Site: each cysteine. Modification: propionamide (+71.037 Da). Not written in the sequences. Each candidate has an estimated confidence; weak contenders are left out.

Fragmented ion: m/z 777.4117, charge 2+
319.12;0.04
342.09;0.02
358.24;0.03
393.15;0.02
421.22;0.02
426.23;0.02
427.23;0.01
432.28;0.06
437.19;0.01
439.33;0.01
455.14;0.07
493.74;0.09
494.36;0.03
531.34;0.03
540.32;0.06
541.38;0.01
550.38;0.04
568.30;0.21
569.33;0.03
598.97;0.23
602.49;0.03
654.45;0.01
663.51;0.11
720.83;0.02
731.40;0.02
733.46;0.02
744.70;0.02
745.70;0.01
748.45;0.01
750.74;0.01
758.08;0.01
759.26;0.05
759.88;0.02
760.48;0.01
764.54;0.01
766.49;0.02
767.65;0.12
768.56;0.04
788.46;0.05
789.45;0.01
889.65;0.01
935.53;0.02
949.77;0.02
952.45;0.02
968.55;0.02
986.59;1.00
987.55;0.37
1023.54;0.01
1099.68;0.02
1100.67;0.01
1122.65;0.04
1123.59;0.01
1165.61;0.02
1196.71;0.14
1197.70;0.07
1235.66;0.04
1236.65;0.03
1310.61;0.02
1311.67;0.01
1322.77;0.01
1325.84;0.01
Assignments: 319.12 -> y3, 432.28 -> y4, 531.34 -> y5, 602.49 -> y6, 788.46 -> y8, 986.59 -> y10, 493.74 -> y10^2, 1196.71 -> y12, 598.97 -> y12^2, 663.51 -> y13^2, 358.24 -> b3, 455.14 -> b4, 568.30 -> b5, 766.49 -> b7, 1122.65 -> b11, 1235.66 -> b12, 968.55 -> y10-H2O, 540.32 -> a5, 569.33 -> b5 iso1, 789.45 -> y8 iso1, 987.55 -> y10 iso1, 1123.59 -> b11 iso1, 1197.70 -> y12 iso1, 1236.65 -> b12 iso1
Likeliest peptide: IDEPIPTGEAVISGR [secure]
Precursor mass error: -0.5 ppm
Explained intensity: 79%
Cleavages seen: 9 of 14
Residues whose order the peaks leave open: I1-D2, P6-T7, G8-E9, S13-R15

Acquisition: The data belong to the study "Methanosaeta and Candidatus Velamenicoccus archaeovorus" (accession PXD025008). The protease here was trypsin. Setup: LTQ Orbitrap Velos, CID. Fragment m/z values are accurate only to about 0.5.